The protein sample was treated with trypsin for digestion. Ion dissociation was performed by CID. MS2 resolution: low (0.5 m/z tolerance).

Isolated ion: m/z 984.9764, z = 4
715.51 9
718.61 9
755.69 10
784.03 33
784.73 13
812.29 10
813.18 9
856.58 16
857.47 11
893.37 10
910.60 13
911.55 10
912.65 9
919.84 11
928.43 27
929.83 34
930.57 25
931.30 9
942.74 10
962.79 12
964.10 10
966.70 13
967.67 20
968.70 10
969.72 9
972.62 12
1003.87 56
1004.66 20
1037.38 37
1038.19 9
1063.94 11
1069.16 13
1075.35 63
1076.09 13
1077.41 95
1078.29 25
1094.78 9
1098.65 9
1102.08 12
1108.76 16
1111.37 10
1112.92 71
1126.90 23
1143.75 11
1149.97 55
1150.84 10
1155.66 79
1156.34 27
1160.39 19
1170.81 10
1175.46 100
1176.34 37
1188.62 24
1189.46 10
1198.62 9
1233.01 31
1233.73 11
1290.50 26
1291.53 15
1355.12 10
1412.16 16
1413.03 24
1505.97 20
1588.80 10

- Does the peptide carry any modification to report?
  The answer is no.

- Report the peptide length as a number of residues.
  Number of residues: 35.

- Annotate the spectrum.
  856.58,y15++
1077.41,y18++
718.61,y18+++
1126.90,y19++
1175.46,y20++
784.03,y20+++
1233.01,y21++
1290.50,y22++
1355.12,y23++
1412.16,y24++
1112.92,y29+++
1155.66,y30+++
715.51,b7
928.43,b9
1588.80,b15
966.70,b18++
1003.87,y17++ or y26+++

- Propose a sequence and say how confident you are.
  {"DGTTVQLNVGEDEDDPVFFFSDLLIHLAAEQMDKK": "99%"}

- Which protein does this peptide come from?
  M18 family aminopeptidase (SAMN02745229_02352, A0A1M5ZKM1, Butyrivibrio fibrisolvens), residues 149 to 183.

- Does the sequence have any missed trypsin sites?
  1 missed, following K34.

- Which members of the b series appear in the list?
  b7, b9, b15 and b18.

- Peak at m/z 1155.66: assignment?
  The ion at m/z 1155.66 is y30+++, corresponding to the last 30 residues (QLNVGEDEDDPVFFFSDLLIHLAAEQMDKK), charge 3+.